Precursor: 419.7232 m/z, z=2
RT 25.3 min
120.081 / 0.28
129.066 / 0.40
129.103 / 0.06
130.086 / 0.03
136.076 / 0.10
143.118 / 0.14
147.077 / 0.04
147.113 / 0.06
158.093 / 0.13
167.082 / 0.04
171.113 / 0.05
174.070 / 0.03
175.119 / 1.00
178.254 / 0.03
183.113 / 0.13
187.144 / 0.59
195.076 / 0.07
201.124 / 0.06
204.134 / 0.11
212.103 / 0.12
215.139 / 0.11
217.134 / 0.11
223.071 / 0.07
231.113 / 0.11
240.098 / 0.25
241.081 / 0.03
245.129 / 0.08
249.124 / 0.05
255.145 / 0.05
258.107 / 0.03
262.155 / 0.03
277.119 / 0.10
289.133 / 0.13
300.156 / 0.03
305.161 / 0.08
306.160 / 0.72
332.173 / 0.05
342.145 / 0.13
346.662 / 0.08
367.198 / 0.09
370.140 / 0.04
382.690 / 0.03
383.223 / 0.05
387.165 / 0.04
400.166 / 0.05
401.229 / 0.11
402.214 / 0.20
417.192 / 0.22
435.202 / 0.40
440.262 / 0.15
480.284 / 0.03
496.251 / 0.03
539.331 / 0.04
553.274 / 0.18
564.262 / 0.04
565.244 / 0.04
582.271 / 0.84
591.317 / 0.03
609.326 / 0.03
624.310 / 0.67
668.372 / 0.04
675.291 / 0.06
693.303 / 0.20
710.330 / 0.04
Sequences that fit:
  TLAGSYAR (0.95)
Mods: none; Monoisotopic mass: 837.4345 Da; Mass error: -3.1 ppm; Share of listed intensity explained: 30%
Interpreted peaks:
136.076: imm(Y)
158.093: y1-NH3
175.119: y1
187.144: a2
215.139: b2
496.251: y4
553.274: y5
624.310: y6

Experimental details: Species of origin: Moorella thermoacetica ATCC 39073. Sample details: strain: ATCC 39073. Digested with trypsin. Instrument: Orbitrap Fusion Lumos (fragmentation by HCD).